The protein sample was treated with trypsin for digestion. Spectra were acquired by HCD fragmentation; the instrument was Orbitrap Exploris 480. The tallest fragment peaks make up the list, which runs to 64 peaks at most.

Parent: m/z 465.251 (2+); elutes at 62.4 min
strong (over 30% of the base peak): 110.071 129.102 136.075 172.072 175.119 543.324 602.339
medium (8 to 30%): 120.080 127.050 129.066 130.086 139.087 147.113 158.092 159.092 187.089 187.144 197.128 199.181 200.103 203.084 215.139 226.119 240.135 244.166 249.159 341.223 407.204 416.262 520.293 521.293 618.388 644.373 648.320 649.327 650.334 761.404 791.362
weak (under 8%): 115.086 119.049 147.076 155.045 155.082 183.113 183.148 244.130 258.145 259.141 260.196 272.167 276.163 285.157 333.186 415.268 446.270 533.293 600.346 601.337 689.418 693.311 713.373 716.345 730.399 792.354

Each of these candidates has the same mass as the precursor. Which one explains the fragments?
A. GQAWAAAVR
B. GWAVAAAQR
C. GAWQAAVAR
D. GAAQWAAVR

GAAQWAAVR, choice D. Matching the b and y ions to the spectrum gives 2 for A, 1 for B, 3 for C and 6 for D.

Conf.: 99%
Fragment assignments: 129.066 b2, 158.092 y1-17, 159.092 immonium W, 175.119 y1, 200.103 b3, 416.262 y4, 602.339 y5, 713.373 y6-17, 730.399 y6